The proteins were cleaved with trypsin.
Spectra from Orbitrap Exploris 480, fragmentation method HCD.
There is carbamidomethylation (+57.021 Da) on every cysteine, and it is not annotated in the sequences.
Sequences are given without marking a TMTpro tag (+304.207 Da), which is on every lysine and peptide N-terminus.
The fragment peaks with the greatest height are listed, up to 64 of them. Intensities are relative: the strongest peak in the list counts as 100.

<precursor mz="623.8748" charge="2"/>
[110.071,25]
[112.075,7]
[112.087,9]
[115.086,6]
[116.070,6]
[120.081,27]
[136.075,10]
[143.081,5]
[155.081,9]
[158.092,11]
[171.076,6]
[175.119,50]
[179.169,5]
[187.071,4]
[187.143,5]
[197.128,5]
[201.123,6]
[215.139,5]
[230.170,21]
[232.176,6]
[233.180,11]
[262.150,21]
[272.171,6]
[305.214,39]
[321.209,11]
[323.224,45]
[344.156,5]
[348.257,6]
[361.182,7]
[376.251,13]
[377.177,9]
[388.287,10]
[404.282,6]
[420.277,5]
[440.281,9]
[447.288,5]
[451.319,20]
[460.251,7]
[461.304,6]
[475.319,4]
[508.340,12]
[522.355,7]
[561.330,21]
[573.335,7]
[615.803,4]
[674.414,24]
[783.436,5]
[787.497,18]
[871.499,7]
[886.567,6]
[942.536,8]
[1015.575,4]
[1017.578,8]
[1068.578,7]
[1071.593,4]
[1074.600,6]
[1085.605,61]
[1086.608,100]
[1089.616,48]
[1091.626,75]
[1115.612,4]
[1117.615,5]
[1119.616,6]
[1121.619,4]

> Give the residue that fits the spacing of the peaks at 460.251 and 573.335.
The step is 113.084; leucine or isoleucine (L/I) has residue mass 113.084 and matches it.

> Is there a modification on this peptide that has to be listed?
No.

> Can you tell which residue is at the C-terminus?
Arginine, written R.

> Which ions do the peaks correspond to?
* 175.12 = y_1 +R
* 361.18 = y_3 +GE
* 460.25 = y_4 +V
* 573.34 = y_5 +L
* 871.50 = y_8 +ANI
* 376.25 = b_1 +A
* 447.29 = b_2 +A
* 561.33 = b_3 +N
* 674.41 = b_4 +I
* 787.50 = b_5 +L
* 886.57 = b_6 +V
* 158.09 = y_1-NH3
* 344.16 = y_3-NH3
* 783.44 = y_7-NH3
* 348.26 = a_1
* 112.09 = immonium R-NH3
* 305.21 = whole tag

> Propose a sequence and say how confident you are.
1. AANILVGER | very high

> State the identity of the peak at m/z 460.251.
The peak at m/z 460.251 belongs to y_4, i.e. the last 4 residues (VGER), charge 1+.

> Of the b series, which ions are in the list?
b1, b2, b3, b4, b5 and b6.

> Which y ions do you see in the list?
y1, y3, y4, y5 and y8.